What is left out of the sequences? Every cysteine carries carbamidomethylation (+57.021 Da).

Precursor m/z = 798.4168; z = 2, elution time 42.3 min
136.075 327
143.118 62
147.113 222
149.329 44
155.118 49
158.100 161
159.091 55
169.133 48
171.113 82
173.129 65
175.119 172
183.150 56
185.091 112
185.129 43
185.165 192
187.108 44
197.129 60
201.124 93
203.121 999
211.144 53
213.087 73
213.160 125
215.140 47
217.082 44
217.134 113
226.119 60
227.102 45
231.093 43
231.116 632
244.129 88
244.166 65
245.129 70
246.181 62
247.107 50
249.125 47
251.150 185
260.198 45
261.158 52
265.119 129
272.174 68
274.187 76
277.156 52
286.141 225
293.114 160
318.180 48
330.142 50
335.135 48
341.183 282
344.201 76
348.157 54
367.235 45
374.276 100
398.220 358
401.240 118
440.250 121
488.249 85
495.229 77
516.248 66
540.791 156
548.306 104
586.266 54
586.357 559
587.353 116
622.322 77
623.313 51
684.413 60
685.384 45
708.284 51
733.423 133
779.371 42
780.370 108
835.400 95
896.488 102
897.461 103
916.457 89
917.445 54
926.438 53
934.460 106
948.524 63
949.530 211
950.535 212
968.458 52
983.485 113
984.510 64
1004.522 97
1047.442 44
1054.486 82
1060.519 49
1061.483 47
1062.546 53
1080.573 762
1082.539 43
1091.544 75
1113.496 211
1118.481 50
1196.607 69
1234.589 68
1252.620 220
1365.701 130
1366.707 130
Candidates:
- MVIGDPSYFPDKVK - probable, 90%
Elemental formula: C74H114N16O21S | Explained intensity: 46% | Bond coverage: 9 of 13 | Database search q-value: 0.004 | Order not shown by the fragments: M1-V2, G4-D5, P6-S7, P10-D11
Annotation:
136.075 → imm(Y)
147.113 → y1
203.121 → a2
231.116 → b2
246.181 → y2
286.141 → internal IGD
330.142 → internal PSY-H2O
341.183 → internal PDK
344.201 → b3
348.157 → internal PSY
374.276 → y3
440.250 → internal PDKV
488.249 → internal FPDK
516.248 → b5
540.791 → y9++
586.357 → y5
733.423 → y6
896.488 → y7
1080.573 → y9
1252.620 → y11
1365.701 → y12
1366.707 → y12 M+1

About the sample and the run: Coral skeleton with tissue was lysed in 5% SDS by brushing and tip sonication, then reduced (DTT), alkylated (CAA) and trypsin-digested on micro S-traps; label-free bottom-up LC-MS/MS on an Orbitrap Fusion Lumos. Recorded for this sample: organism: Meandrina meandrites; material: coral nubbin (tissue with skeleton). Protease used: trypsin. The measurements were made on Orbitrap Fusion Lumos.